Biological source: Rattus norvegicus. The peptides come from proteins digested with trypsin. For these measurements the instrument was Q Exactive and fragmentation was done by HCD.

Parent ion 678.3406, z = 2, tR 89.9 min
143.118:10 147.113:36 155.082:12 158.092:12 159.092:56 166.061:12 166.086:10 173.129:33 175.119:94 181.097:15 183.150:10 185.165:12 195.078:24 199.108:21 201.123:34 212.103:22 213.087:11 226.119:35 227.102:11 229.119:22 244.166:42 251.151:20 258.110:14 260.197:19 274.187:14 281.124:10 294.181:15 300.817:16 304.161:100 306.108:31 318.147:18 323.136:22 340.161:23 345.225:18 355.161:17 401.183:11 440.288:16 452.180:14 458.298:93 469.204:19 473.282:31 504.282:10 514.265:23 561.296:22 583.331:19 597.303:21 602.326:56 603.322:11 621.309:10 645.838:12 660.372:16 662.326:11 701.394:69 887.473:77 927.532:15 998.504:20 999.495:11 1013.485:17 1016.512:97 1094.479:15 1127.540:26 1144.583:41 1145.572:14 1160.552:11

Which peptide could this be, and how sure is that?
NPQEWVEQAVR, firm, 99%

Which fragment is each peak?
m/z 175.119: y1
m/z 274.187: y2
m/z 345.225: y3
m/z 473.282: y4
m/z 602.326: y5
m/z 701.394: y6
m/z 887.473: y7
m/z 1016.512: y8
m/z 1144.583: y9
m/z 212.103: b2
m/z 340.161: b3
m/z 469.204: b4
m/z 158.092: y1-NH3
m/z 998.504: y8-H2O
m/z 999.495: y8-NH3
m/z 1127.540: y9-NH3
m/z 195.078: b2-NH3
m/z 323.136: b3-NH3
m/z 452.180: b4-NH3
m/z 201.123: int. VE-CO
m/z 226.119: int. PQ
m/z 229.119: int. VE
m/z 258.110: int. QE
m/z 355.161: int. PQE
m/z 159.092: imm W

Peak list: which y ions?
y1, y2, y3, y4, y5, y6, y7, y8 and y9.

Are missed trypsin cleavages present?
Missed sites: 0.

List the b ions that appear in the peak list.
b2, b3 and b4.